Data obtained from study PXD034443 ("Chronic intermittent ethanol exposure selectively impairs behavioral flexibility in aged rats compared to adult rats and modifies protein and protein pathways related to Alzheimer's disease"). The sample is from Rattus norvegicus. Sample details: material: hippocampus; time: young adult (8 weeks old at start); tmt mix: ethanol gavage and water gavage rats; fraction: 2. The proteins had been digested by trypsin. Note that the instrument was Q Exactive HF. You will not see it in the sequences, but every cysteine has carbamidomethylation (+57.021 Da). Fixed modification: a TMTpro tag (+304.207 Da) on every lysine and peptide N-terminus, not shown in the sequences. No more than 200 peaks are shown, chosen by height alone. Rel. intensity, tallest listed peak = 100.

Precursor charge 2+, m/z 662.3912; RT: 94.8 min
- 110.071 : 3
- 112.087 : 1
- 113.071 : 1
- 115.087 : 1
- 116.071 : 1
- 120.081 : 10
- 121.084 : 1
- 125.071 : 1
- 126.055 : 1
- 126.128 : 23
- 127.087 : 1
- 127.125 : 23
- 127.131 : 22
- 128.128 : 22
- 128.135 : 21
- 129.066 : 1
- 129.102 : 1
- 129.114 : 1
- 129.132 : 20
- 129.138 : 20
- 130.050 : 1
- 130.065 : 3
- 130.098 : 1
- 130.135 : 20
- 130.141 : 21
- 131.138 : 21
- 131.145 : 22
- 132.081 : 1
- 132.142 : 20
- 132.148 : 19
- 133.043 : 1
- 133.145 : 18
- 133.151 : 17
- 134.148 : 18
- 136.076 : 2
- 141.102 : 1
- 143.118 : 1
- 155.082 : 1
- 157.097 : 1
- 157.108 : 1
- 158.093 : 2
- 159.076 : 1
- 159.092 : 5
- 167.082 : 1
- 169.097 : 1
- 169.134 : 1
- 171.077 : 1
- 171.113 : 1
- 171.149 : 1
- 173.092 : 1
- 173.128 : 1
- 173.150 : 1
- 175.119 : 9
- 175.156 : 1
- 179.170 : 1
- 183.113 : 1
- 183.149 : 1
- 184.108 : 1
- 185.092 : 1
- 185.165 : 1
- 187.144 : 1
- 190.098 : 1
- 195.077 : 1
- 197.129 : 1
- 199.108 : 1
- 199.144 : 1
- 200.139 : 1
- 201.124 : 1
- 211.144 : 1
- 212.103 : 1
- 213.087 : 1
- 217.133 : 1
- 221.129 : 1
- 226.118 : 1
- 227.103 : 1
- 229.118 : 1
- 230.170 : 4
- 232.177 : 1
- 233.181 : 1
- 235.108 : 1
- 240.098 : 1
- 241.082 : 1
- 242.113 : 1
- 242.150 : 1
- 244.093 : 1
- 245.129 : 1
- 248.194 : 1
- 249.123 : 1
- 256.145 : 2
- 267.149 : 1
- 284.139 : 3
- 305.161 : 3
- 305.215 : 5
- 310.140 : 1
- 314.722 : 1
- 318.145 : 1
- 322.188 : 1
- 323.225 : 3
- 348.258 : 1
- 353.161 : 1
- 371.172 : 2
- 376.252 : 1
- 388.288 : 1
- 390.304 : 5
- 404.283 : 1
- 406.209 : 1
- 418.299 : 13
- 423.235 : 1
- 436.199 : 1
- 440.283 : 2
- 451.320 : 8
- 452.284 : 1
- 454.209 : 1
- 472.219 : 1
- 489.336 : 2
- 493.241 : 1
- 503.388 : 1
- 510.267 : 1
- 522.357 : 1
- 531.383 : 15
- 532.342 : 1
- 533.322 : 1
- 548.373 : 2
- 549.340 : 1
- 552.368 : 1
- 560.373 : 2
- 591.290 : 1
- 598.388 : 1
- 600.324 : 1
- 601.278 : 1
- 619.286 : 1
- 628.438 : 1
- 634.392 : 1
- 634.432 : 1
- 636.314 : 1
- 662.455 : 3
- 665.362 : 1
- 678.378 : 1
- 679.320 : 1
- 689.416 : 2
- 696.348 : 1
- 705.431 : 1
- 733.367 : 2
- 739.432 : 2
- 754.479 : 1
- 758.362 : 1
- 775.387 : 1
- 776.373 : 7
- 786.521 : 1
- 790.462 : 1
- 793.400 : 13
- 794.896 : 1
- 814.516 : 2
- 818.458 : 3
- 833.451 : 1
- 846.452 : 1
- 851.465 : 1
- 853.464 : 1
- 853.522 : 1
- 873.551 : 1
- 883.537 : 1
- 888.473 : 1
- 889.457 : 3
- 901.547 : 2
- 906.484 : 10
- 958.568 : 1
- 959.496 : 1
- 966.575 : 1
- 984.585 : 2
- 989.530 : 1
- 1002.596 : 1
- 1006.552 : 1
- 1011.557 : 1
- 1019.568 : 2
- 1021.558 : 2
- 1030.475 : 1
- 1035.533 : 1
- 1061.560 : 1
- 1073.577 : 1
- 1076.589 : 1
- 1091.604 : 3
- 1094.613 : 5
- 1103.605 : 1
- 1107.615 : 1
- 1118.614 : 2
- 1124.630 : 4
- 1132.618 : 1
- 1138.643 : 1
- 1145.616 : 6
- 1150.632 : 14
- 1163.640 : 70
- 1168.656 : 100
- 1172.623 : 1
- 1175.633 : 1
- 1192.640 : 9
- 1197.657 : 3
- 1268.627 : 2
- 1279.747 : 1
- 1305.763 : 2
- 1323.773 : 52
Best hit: ILPWSTFR
P(correct): 0.99
PTMs: only the fixed ones
Mass error: +0.5 ppm
Stretches of unproven order: none
What each peak is: 1323.773 prec, 127.125 reporter, 126.128 reporter, 127.131 reporter, 131.145 reporter, 128.128 reporter, 130.141 reporter, 128.135 reporter, 131.138 reporter, 129.138 reporter, 129.132 reporter, 130.135 reporter, 132.142 reporter, 132.148 reporter, 133.145 reporter, 134.148 reporter, 133.151 reporter, 531.383 b2, 793.400 y6, 418.299 b1, 120.081 imm F, 906.484 y7, 175.119 y1, 776.373 y6-NH3, 305.215 tag ion, 390.304 a1, 159.092 imm W, 305.161 y2-NH3, 889.457 y7-NH3, 814.516 b4, 158.093 y1-NH3, 371.172 internal PWS, 901.547 b5, 984.585 b6-H2O, 322.188 y2, 493.241 y4-NH3, 510.267 y4, 786.521 a4, 883.537 b5-H2O, 472.219 internal PWST, 423.235 y3, 696.348 y5, 406.209 y3-NH3, 112.087 imm R-NH3, 619.286 internal PWSTF, 679.320 y5-NH3, 1002.596 b6, 888.473 y7-H2O, 503.388 a2, 628.438 b3, 775.387 y6-H2O, 353.161 internal PWS-H2O, 121.084 imm F M+1, 873.551 a5, 157.108 y1-H2O, 129.114 imm R